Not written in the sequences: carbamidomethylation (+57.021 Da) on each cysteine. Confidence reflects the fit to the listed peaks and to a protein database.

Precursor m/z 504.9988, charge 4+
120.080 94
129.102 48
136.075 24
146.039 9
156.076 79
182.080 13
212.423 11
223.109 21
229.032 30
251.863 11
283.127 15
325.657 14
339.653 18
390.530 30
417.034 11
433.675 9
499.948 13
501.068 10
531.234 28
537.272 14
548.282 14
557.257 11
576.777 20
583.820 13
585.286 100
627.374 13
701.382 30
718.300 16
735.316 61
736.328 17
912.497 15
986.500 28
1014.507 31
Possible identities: {"KACGNFGIPCELRVTSAH": 0.90}
PTMs: only the fixed ones
Molecular formula: C85H137N27O26S2
Calculated mass: 2015.9670 Da
Mass error: -0.4 ppm
Share of listed intensity explained: 53%
Bonds covered: 6 of 17
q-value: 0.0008
Protein: Bifunctional phosphoribosylaminoimidazole carboxylase/phosphoribosylaminoimidazole succinocarboxamide synthetase (PAICS, P22234)
Order not fixed by the main ion series: K1-N5, P9-C10, E11-A17
What each peak is:
m/z 120.080: Imm-F
m/z 156.076: y1
m/z 339.653: b6²⁺
m/z 390.530: y10³⁺
m/z 531.234: b5
m/z 576.777: y10-NH3²⁺
m/z 585.286: y10²⁺
m/z 718.300: b7-NH3
m/z 735.316: b7
m/z 912.497: y8

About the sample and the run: The specimen is from Homo sapiens. Digestion was done with Lys-N. These are HCD spectra acquired on Orbitrap Eclipse.